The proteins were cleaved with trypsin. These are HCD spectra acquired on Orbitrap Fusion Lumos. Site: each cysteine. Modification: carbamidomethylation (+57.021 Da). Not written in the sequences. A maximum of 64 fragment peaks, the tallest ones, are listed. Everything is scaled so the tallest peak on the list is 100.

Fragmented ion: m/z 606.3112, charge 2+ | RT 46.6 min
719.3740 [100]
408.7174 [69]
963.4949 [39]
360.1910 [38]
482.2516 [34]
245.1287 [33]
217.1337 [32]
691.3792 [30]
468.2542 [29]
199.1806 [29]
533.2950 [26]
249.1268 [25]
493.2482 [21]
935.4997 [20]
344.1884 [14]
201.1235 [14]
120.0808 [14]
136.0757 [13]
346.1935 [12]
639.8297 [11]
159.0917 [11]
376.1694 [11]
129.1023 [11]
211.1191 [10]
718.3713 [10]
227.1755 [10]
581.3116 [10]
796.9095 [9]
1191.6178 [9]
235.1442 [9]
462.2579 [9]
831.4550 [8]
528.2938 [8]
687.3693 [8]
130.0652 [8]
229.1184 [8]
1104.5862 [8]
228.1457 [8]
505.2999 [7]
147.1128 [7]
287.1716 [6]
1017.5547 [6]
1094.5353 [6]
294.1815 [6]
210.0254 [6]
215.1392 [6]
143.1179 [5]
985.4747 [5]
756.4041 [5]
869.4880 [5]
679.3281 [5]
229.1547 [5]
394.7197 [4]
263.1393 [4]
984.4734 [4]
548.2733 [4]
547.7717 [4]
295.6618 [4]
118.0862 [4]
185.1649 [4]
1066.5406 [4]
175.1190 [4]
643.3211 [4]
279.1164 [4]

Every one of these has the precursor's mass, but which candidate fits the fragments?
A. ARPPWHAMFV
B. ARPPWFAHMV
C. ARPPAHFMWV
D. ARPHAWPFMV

Chosen: D (ARPHAWPFMV). A count of matched b and y ions gives 6 for A, 8 for B, 5 for C and 15 for D.

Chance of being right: 99%
Explained peaks:
  118.0862 y1
  120.0808 immonium F
  159.0917 immonium W
  211.1191 b2-NH3
  217.1337 internal PF-CO
  228.1457 b2
  245.1287 internal PF
  249.1268 y2
  279.1164 internal FM
  360.1910 b6^2
  376.1694 internal PFM
  408.7174 b7^2
  462.2579 b4
  482.2516 b8^2
  493.2482 y4
  505.2999 a5
  533.2950 b5
  547.7717 b9^2
  548.2733 b9^2 iso1
  679.3281 y5
  691.3792 a6
  719.3740 b6
  935.4997 a8
  963.4949 b8
  984.4734 y8
  1066.5406 a9
  1094.5353 b9